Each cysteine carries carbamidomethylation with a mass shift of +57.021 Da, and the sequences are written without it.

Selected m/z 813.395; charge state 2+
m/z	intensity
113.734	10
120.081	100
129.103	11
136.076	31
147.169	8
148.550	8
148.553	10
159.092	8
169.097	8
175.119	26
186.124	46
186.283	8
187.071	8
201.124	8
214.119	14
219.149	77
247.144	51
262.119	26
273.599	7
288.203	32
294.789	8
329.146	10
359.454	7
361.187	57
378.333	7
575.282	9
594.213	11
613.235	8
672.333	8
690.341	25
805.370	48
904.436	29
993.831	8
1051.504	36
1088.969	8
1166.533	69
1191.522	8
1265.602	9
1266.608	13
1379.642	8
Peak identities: 175.119 = y1; 288.203 = y2; 690.341 = y6; 805.370 = y7; 904.436 = y8; 1051.504 = y9; 1166.533 = y10; 1265.602 = y11; 1379.642 = y12; 247.144 = b2; 361.187 = b3; 575.282 = b5; 672.333 = y6-H2O; 1191.522 = b11-H2O; 219.149 = a2; 186.124 = NV-CO internal; 187.071 = GE internal; 214.119 = NV internal; 262.119 = FN internal; 329.146 = NVD internal; 120.081 = immonium F; 1266.608 = y11 iso1
Best hit: VFNVDFVDESGEIR, probability 0.99
Mods: none
Chemical formula: C72H108N18O25
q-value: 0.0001
Precursor neutral mass: 1624.775 Da

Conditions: Protein cleavage by trypsin. Measurements were performed with Q Exactive as the instrument.